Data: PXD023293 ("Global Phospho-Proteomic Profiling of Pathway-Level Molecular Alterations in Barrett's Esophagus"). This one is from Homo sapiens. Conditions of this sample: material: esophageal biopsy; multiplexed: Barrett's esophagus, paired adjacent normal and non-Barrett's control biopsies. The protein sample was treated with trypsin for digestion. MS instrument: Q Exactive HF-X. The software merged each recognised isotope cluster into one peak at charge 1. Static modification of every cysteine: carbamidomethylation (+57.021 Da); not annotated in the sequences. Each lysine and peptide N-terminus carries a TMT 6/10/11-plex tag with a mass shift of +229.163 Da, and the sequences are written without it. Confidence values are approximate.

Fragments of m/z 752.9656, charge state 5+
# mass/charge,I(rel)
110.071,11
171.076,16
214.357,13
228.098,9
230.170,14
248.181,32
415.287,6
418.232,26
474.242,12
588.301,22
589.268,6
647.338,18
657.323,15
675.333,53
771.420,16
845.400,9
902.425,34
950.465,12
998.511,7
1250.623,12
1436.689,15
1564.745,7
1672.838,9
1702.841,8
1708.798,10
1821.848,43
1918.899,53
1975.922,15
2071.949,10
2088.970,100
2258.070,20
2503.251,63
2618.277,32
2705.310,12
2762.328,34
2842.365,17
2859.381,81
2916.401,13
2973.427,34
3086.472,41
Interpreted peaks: 950.465 = y10 | 1250.623 = y13 +SGR | 1436.689 = y15 +GE | 1564.745 = y16 +Q | 1708.798 = y18 +GS | 1821.848 = y19 +P[+15.9949] | 1918.899 = y20 +P | 1975.922 = y21 +G | 2088.970 = y22 +P[+15.9949] | 2503.251 = y24 +GK | 2618.277 = y25 +D | 2705.310 = y26 +S | 2762.328 = y27 +G | 2859.381 = y28 +P | 2916.401 = y29 +G | 2973.427 = y30 +G | 3086.472 = y31 +P[+15.9949] | 418.232 = b2 +GM | 588.301 = b4 +P[+15.9949]G | 675.333 = b5 +S | 845.400 = b7 +P[+15.9949]G | 902.425 = b8 +G | 1672.838 = b14 | 2071.949 = y22-NH3 | 2842.365 = y28-NH3 | 657.323 = b5-H2O | 647.338 = a5 | 171.076 = P[+15.9949]G internal | 228.098 = P[+15.9949]GG internal | 415.287 = GK internal | 771.420 = PGSDGK internal | 230.170 = cleaved tag
Plausible peptides:
* GMP[+15.9949]GSP[+15.9949]GGPGSDGKP[+15.9949]GPP[+15.9949]GSQGESGRP[+15.9949]GPP[+15.9949]GPSGPR, probability 60%
Precursor neutral mass: 3759.792 Da